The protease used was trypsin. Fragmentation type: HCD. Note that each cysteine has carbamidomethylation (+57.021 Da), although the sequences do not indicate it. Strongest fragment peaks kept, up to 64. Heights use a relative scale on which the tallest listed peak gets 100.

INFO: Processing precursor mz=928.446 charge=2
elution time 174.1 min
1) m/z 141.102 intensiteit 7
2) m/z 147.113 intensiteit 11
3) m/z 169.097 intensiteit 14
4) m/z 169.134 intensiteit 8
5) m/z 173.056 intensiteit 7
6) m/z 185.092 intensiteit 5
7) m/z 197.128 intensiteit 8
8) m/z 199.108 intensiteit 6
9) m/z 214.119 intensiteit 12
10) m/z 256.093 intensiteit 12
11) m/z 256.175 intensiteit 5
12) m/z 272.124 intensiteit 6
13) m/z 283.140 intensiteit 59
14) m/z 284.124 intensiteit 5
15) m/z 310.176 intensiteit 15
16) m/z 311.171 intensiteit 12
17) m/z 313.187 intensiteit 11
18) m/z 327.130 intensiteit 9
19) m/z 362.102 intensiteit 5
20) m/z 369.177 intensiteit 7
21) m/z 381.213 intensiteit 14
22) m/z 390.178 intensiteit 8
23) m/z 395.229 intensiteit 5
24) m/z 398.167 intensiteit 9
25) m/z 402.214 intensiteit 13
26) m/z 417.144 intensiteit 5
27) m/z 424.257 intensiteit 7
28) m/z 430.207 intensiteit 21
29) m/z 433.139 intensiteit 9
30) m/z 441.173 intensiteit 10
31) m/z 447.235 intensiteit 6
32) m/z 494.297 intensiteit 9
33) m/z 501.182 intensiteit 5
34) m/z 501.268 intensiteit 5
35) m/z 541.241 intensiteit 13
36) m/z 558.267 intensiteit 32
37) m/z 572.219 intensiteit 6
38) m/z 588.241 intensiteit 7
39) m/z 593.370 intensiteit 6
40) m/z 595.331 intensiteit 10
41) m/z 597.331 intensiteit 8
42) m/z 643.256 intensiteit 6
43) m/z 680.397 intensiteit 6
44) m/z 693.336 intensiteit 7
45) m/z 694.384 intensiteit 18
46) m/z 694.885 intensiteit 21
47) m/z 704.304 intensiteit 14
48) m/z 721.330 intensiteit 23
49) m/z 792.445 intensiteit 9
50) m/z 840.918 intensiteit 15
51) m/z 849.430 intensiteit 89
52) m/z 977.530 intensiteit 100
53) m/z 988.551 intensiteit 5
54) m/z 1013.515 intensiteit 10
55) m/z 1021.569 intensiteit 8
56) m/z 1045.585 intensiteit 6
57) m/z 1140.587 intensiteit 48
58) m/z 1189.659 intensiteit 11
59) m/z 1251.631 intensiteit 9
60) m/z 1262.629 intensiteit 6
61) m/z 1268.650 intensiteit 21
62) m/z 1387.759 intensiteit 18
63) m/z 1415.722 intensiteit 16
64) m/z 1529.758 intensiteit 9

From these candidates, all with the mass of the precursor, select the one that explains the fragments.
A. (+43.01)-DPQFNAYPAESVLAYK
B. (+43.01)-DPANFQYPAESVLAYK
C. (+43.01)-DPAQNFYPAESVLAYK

(B)
Totals of matched b and y ions: 10 for A, 16 for B and 12 for C.

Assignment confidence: very high
Assigned peaks: 141.10 is PA-CO internal, 147.11 is y1, 169.10 is PA internal, 256.09 is b2, 283.14 is PAN internal, 310.18 is y2, 327.13 is b3, 381.21 is y3, 390.18 is NFQ internal, 430.21 is PANF internal, 441.17 is b4, 494.30 is y4, 558.27 is PANFQ internal, 588.24 is b5, 593.37 is y5, 680.40 is y6, 721.33 is PANFQY internal, 840.92 is y15-NH3++, 849.43 is y15++, 977.53 is y9, 1140.59 is y10, 1251.63 is y11-NH3, 1268.65 is y11, 1415.72 is y12, 1529.76 is y13